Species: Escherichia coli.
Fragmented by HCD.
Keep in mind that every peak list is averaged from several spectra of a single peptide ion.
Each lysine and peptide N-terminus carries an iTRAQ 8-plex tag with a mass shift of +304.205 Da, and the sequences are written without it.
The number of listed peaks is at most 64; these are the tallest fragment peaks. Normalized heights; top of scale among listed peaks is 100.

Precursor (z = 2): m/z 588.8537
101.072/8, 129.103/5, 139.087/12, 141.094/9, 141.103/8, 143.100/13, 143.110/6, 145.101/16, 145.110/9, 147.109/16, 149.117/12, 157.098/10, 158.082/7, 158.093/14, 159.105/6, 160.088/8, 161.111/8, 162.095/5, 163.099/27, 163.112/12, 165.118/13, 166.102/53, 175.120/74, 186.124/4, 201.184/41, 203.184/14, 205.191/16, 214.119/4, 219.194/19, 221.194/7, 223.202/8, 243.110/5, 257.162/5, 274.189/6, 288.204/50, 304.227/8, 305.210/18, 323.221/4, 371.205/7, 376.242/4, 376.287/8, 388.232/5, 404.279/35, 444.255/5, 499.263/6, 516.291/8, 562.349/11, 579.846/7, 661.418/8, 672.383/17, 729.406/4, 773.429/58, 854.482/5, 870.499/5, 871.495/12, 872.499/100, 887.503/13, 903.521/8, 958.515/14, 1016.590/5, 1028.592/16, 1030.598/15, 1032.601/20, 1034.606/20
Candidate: VTGVQNVR
Est. probability: 0.99
Alternative assignments: n/a
Chemical formula: C43[13C]7H89N16[15N]O15
Monoisotopic mass: 1175.6929 Da
Explained intensity: 31%
From protein: Asparagine--tRNA ligase (asnS, P0A8M0)
Protein positions: 445-452
Taxon: Escherichia coli
Assignments: 101.072 is Imm-Q, 158.093 is y1-NH3, 175.120 is y1, 257.162 is y2-NH3, 274.189 is y2, 305.210 is cleaved tag, 371.205 is y3-NH3, 376.287 is a1, 388.232 is y3, 404.279 is b1, 499.263 is y4-NH3, 516.291 is y4, 562.349 is b3, 579.846 is parent-H2O++, 661.418 is b4, 672.383 is y6, 773.429 is y7, 903.521 is b6